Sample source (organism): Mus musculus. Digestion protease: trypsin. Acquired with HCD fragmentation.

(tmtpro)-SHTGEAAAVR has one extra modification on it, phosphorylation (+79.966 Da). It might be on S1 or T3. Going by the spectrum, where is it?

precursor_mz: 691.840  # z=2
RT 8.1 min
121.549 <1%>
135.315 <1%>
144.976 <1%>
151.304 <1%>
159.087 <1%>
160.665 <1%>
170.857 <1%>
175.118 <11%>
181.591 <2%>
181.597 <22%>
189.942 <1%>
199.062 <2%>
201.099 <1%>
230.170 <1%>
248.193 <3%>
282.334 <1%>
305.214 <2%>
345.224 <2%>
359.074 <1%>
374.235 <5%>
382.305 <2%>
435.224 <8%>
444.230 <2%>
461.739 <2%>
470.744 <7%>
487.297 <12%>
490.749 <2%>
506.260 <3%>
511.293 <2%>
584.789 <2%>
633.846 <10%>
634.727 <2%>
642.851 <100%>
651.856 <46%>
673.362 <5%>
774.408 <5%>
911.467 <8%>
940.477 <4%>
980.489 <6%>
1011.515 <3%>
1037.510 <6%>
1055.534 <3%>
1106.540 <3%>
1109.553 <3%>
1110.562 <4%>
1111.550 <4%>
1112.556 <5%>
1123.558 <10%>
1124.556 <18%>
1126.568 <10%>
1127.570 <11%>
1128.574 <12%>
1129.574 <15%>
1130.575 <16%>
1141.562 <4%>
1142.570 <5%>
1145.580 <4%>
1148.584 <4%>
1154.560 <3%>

y8 at 774.408 and y9 at 911.467: consistent with S1, not with T3. Modified at S1: (tmtpro)-S(ph)HTGEAAAVR.

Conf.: 0.99
Fragment annotation: 175.118 y1, 305.214 tag ion, 345.224 y3, 435.224 b6-H3PO4²⁺, 470.744 b7-H3PO4²⁺, 487.297 y5, 506.260 b8-H3PO4²⁺, 511.293 b2-H3PO4, 642.851 precursor-H3PO4²⁺, 673.362 y7, 774.408 y8, 911.467 y9, 940.477 b7-H3PO4, 1011.515 b8-H3PO4